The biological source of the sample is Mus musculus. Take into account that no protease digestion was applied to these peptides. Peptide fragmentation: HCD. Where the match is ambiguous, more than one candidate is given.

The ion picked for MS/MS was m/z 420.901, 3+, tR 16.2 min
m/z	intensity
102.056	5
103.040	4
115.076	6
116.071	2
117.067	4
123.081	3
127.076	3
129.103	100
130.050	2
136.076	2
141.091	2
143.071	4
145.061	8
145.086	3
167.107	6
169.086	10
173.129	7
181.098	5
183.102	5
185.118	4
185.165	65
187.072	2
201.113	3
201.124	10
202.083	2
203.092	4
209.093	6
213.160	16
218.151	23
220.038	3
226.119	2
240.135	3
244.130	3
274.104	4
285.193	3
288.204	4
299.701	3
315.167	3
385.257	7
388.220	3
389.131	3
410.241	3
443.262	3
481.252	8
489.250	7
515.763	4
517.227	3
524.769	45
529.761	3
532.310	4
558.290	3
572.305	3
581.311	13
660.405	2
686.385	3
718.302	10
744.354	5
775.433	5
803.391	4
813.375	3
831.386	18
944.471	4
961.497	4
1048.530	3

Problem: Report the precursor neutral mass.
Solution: M = (m/z − 1.00728) × 3 = 1259.681 Da.

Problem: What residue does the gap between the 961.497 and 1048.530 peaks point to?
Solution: Peak-to-peak difference 87.033; matches serine (S), residue mass 87.032.

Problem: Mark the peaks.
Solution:
102.056  Imm-E
117.067  int. SG-CO
145.061  int. SG
185.165  a2
187.072  int. GE
201.124  y2-NH3
202.083  int. SN
213.160  b2
218.151  y2
244.130  int. DK
274.104  int. SGE
315.167  int. SNI
388.220  y7²⁺
389.131  int. SGED
443.262  int. KSNI
481.252  y9²⁺
515.763  y10-H2O²⁺
524.769  y10²⁺
532.310  y5
572.305  y11-H2O²⁺
581.311  y11²⁺
660.405  y6
775.433  y7
944.471  y9-NH3
961.497  y9
1048.530  y10

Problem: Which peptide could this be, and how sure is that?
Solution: VLSGEDKSNIKA (confidence 0.99)

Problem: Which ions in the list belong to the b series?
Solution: b2.

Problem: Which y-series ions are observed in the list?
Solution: y2, y5, y6, y7, y9, y10 and y11.

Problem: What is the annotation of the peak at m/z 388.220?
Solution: The m/z 388.220 peak is y7²⁺, meaning the last 7 residues (DKSNIKA), charge 2+.